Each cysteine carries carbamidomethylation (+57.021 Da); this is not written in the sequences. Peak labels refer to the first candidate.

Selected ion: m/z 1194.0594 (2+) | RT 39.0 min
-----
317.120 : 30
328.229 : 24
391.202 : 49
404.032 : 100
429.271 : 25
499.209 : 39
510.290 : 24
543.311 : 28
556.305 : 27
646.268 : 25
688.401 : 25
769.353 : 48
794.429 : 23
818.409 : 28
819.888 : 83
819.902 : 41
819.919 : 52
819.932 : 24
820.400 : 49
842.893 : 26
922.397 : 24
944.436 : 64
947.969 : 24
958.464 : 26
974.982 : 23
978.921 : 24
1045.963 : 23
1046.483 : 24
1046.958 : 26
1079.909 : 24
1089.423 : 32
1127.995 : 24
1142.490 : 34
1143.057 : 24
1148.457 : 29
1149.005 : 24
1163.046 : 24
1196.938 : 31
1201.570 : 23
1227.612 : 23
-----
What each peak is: 391.202 is y3 +PM(+15.99)K | 769.353 is y7 | 1142.490 is y11 | 429.271 is b4 | 543.311 is b5 +N | 958.464 is b9 | 1227.612 is b12-H2O
Sequence: TIITNPASCSTVCGGVGGYTPM(+15.99)K
Confidence: strong, 90%
Could also be: -
Elemental formula: C99H163N27O35S3 | Precursor error: +3.2 ppm | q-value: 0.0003 | Protein's organism: Candidatus Lokiarchaeum | Neutral mass: 2386.104 Da | Order taken from the database: T1-T4, P6-C9, S10-V12, C13-V16, G17-T20, P21-K23

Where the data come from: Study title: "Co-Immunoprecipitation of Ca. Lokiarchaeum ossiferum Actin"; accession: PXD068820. The sample is from Candidatus Lokiarchaeum ossiferum. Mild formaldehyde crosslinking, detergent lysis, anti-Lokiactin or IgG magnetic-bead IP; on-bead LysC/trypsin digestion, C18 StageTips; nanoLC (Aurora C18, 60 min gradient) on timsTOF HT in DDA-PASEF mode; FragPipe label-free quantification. Conditions of this sample: material: formaldehyde-crosslinked cell lysate; treatment: IgG beads (control); extract: immunoprecipitation, on-bead digest. Enzyme: trypsin. Instrument = timsTOF HT.